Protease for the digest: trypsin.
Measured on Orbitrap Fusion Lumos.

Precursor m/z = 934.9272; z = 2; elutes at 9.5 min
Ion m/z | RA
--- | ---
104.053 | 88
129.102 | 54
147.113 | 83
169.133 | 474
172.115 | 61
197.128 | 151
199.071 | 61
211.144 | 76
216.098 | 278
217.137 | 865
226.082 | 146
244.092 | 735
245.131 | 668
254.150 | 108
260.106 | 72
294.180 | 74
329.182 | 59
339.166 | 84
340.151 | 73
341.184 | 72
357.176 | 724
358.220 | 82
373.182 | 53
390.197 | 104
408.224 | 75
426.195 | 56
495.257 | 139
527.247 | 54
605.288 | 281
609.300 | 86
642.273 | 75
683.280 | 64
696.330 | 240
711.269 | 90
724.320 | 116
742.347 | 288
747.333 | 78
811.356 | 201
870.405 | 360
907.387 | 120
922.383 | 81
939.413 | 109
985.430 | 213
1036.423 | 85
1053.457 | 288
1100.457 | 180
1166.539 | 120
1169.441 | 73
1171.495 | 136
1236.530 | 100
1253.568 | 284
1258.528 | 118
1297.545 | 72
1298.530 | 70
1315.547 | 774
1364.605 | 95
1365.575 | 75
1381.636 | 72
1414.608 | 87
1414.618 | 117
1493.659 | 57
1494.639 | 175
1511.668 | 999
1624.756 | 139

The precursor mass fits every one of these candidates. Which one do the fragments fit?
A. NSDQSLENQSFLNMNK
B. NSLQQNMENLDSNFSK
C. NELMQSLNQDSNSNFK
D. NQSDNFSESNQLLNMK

It is C, NELMQSLNQDSNSNFK.

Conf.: confident
Fragment annotation: 244.092 (b2); 357.176 (b3); 1053.457 (y9); 1253.568 (y11); 216.098 (a2); 696.330 (y6); 811.356 (y7); 226.082 (b2-H2O); 495.257 (y4); 1166.539 (y10); 939.413 (y8); 1364.605 (y12-NH3); 104.053 (M immonium); 609.300 (y5); 1036.423 (y9-NH3); 339.166 (b3-H2O); 147.113 (y1); 922.383 (y8-NH3); 408.224 (y3); 294.180 (y2); 340.151 (b3-NH3); 1381.636 (y12); 329.182 (a3); 129.102 (y1-H2O)